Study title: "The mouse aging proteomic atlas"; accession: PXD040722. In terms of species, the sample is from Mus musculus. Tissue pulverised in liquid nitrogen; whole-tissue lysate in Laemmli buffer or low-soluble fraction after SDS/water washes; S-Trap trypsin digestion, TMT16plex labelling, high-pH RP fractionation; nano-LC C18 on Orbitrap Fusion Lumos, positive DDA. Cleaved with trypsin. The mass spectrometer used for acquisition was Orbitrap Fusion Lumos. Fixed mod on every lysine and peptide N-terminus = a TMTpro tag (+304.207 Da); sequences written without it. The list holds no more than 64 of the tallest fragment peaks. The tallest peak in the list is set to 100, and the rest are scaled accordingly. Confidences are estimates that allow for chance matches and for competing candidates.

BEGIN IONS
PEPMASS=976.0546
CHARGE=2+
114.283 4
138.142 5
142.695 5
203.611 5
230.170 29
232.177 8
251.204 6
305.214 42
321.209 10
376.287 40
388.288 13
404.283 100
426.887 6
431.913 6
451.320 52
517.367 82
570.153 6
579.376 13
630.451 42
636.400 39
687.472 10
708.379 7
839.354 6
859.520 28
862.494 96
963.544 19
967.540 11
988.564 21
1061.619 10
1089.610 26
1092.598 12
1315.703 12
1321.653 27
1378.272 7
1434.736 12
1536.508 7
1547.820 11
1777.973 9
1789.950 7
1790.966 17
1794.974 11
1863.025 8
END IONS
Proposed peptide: VLIGGDETPEGQK
How sure: 99%
Modifications: only the fixed ones | Monoisotopic mass: 1950.0919 Da | Matched intensity: 78% | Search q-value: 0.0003 | Residues whose order the peaks leave open: G5-D6, P9-E10
Annotated peaks: 305.21 whole tag | 376.29 a1 | 404.28 b1 | 451.32 y1 | 517.37 b2 | 579.38 y2 | 630.45 b3 | 636.40 y3 | 687.47 b4 | 859.52 b6 | 862.49 y5 | 963.54 y6 | 967.54 p-NH3 2+ | 988.56 b7 | 1061.62 a8 | 1089.61 b8 | 1315.70 b10 | 1321.65 y10 | 1434.74 y11 | 1547.82 y12